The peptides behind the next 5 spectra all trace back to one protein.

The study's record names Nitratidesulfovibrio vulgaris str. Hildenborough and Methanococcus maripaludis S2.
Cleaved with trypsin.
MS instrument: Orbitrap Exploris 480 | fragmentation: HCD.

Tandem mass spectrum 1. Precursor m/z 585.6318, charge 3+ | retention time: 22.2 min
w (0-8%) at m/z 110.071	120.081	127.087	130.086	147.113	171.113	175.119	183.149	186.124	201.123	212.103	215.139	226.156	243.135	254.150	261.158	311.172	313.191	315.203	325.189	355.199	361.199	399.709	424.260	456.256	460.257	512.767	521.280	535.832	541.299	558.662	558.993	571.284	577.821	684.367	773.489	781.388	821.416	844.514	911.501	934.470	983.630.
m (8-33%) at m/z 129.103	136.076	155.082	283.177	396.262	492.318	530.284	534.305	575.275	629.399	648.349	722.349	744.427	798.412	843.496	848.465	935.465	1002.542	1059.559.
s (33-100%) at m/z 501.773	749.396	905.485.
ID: LEKTNYANVFDQANK (prob. 0.99)
Fragment matches: 120.081: Imm-F, 129.103: y1-H2O, 130.086: y1-NH3, 136.076: Imm-Y, 147.113: y1, 215.139: a2, 243.135: b2, 261.158: y2, 460.257: y4, 575.275: y5, 722.349: y6, 749.396: b6, 821.416: y7, 934.470: b8, 935.465: y8
Probably co-isolated: NKNVDINIVDPSKIGK (3+, m/z 585.34): 456.256: b4, 571.284: b5, 629.399: y6, 684.367: b6, 744.427: y7, 798.412: b7, 843.496: y8, 911.501: b8

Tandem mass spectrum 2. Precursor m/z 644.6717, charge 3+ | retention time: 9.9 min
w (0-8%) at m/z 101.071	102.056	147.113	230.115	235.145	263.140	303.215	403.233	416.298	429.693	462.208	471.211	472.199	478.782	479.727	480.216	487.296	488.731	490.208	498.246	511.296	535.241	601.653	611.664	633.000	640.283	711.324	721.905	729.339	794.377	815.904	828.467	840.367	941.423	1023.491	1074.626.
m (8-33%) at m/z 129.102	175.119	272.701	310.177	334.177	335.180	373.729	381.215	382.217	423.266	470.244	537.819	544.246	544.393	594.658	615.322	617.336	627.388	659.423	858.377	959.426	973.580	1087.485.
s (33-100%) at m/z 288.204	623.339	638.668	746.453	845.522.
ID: EM[Oxidation]GRPAAETQVSDKIKR (prob. 0.99)
Fragment matches: 101.071: Imm-Q, 102.056: a1, 175.119: y1, 230.115: internal TQ, 272.701: y4²⁺, 303.215: y2, 373.729: y6²⁺, 382.217: internal GRPA, 416.298: y3, 423.266: y7²⁺, 429.693: b8²⁺, 471.211: b9-H2O²⁺, 472.199: b4-H2O, 478.782: y8-NH3²⁺, 480.216: b9²⁺, 487.296: y8²⁺, 490.208: b4, 535.241: b10-H2O²⁺, 537.819: y9²⁺, 544.246: b10²⁺, 544.393: y4, 601.653: y16³⁺, 623.339: prec-CH4SO³⁺, 638.668: prec-H2O³⁺, 640.283: b6-H2O, 659.423: y5, 711.324: b7-H2O, 721.905: y13²⁺, 729.339: b7, 746.453: y6, 794.377: b8-CH4SO, 828.467: y15²⁺, 840.367: b8-H2O, 845.522: y7, 858.377: b8, 941.423: b9-H2O, 959.426: b9, 973.580: y8, 1023.491: b10-CH4SO, 1074.626: y9, 1087.485: b10

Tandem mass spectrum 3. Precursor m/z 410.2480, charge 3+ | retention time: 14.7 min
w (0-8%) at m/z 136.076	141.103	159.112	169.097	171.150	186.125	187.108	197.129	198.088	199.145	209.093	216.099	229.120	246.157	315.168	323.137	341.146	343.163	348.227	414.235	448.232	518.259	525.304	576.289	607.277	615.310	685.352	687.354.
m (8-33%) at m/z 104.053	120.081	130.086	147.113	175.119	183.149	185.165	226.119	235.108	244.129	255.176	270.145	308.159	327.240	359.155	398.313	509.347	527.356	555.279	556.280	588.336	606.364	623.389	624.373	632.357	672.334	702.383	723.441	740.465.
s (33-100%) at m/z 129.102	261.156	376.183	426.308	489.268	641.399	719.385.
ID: KVVVTNVIDNK (prob. 0.99)
Fragment matches: 129.102: y1-H2O, 130.086: y1-NH3, 147.113: y1, 171.150: internal VV-CO, 198.088: internal TN-H2O, 199.145: internal VV, 216.099: internal TN, 229.120: internal ID, 244.129: y2-NH3, 255.176: b5-H2O²⁺, 261.156: y2, 315.168: internal VTN, 327.240: b3, 343.163: internal IDN, 359.155: y3-NH3, 376.183: y3, 398.313: a4, 414.235: internal VVTN, 426.308: b4, 489.268: y4, 509.347: b5-H2O, 527.356: b5, 588.336: y5, 623.389: b6-H2O, 624.373: b6-NH3, 641.399: b6, 685.352: y6-NH3, 702.383: y6, 723.441: b7-NH3, 740.465: b7

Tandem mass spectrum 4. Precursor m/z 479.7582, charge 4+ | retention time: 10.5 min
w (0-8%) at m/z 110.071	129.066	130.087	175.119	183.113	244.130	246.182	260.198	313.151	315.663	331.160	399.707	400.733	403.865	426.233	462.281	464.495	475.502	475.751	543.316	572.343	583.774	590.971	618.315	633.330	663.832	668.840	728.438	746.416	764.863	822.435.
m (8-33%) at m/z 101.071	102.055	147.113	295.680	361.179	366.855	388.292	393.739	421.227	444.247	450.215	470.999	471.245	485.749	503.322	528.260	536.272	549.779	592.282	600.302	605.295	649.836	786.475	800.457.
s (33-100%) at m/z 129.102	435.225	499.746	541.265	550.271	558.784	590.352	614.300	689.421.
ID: REMGRPAAETQVSDKIK (prob. 0.99)
Fragment matches: 101.071: Imm-Q, 102.055: Imm-E, 129.102: y1-H2O, 130.087: y1-NH3, 147.113: y1, 244.130: internal DK, 260.198: y2, 295.680: y5²⁺, 313.151: internal SDK-H2O, 315.663: b5²⁺, 331.160: internal SDK, 388.292: y3, 399.707: b7²⁺, 400.733: y7-NH3²⁺, 435.225: b8²⁺, 444.247: internal SDKI, 475.502: prec-NH3⁴⁺, 475.751: prec-NH3⁴⁺ 13C, 499.746: b9²⁺, 503.322: y4, 541.265: b10-H2O²⁺, 550.271: b10²⁺, 572.343: y5-H2O, 590.352: y5, 605.295: b11-H2O²⁺, 614.300: b11²⁺, 663.832: b12²⁺, 689.421: y6, 764.863: b14²⁺, 800.457: y7-NH3

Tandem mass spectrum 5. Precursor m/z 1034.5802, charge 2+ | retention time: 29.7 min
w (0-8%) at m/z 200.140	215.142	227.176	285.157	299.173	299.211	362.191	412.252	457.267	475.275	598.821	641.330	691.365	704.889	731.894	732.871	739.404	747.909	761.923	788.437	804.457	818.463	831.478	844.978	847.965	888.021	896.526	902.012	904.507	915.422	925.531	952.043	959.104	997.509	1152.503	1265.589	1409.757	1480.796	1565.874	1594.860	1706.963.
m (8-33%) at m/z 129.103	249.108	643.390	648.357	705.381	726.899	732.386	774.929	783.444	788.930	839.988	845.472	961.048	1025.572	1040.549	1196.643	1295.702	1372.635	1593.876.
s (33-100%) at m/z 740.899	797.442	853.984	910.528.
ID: AKVTSRPGQDGVVNAILLTE (prob. 0.99)
Fragment matches: 200.140: b2, 215.142: internal LT, 227.176: internal IL, 249.108: y2, 285.157: internal VNA, 299.173: internal NAI, 299.211: b3, 362.191: y3, 457.267: y4-H2O, 475.275: y4, 598.821: b12²⁺, 643.390: b6, 648.357: b13²⁺, 705.381: b14²⁺, 731.894: b15-H2O²⁺, 732.386: b15-NH3²⁺, 740.899: b15²⁺, 788.437: b16-H2O²⁺, 788.930: b16-NH3²⁺, 797.442: b16²⁺, 844.978: b17-H2O²⁺, 845.472: b17-NH3²⁺, 853.984: b17²⁺, 902.012: b18-NH3²⁺, 910.528: b18²⁺, 925.531: b9, 952.043: b19-H2O²⁺, 961.048: b19²⁺, 1025.572: prec-H2O²⁺, 1040.549: b10, 1196.643: b12, 1295.702: b13, 1409.757: b14, 1480.796: b15, 1565.874: a16, 1593.876: b16, 1706.963: b17

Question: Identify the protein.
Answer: Small ribosomal subunit protein eS8 (rps8e, P61300, Methanococcus maripaludis).

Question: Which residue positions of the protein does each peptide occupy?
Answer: REMGRPAAETQVSDKIK (26-42), EMGRPAAETQVSDKIKR (27-43), LEKTNYANVFDQANK (57-71), KVVVTNVIDNK (75-85), AKVTSRPGQDGVVNAILLTE (109-128).

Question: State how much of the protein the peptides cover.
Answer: The sequence coverage is 64 of 128 residues, equal to 50%.